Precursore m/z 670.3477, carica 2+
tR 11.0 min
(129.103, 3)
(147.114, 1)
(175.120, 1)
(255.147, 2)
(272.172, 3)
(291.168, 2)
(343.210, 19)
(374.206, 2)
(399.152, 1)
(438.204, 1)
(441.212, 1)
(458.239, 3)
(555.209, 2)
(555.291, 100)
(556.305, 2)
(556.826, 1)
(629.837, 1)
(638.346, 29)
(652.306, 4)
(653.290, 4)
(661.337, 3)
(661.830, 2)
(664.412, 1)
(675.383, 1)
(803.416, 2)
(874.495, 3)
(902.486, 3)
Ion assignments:
- y1-H2O, 129.103
- y1, 147.114
- y3, 291.168
- y4-CH4SO, 374.206
- y4, 438.204
- p-CH4SO 2+, 638.346
- p-H2O 2+, 661.337
- p-NH3 2+, 661.830
- b9, 803.416
- a10, 874.495
- b10, 902.486
What it could be:
  YAGRGGLGAVM(+15.99)GSK | 0.90
Mods: oxidation on M11; Molecular formula: C56H94N18O18S; Calculated mass: 1338.6714 Da; Explained intensity: 26%; Bond coverage: 4 of 13; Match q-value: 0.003; Measured neutral mass: 1338.681 Da; Stretches of unproven order: Y1-A9, G12-S13

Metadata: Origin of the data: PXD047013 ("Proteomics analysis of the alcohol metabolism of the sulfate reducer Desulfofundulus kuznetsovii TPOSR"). Sampled organism(s): Desulfofundulus sp. TPOSR. Conditions of this sample: strain: TPOSR (DSM 110707); genome: GCF_011393055.1; material: cells; treatment: methanol (20 mM) as electron donor; time: mid-exponential phase. Protease for the digest: trypsin. Note that the data were acquired on Orbitrap Exploris 480 with HCD fragmentation.